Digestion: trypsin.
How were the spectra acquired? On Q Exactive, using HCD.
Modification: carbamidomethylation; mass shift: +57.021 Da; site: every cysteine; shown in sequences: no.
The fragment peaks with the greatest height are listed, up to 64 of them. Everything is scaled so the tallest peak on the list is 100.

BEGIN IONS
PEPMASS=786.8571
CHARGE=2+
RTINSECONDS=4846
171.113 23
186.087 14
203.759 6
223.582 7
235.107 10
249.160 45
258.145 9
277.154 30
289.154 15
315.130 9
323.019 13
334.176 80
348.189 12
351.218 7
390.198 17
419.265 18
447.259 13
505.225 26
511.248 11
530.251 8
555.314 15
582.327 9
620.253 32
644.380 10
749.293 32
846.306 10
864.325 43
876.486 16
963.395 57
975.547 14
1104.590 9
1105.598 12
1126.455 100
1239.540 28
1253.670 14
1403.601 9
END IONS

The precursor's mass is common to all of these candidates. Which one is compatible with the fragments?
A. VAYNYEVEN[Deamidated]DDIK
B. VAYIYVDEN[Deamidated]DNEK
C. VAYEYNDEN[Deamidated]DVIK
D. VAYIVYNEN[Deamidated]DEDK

Option B, VAYIYVDEN[Deamidated]DNEK. Series b and y, matched ions: 3 for A, 11 for B, 3 for C and 6 for D.

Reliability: 99%
What each peak is: y9 (1126.455) | b3 (334.176) | y8 (963.395) | int. YI-CO (249.160) | y7 (864.325) | y5 (620.253) | y6 (749.293) | int. YI (277.154) | y10 (1239.540) | y4 (505.225) | b2 (171.113) | a4 (419.265) | y3 (390.198) | b4 (447.259) | int. AYI (348.189) | int. AY (235.107) | y7-H2O (846.306) | y2-H2O (258.145)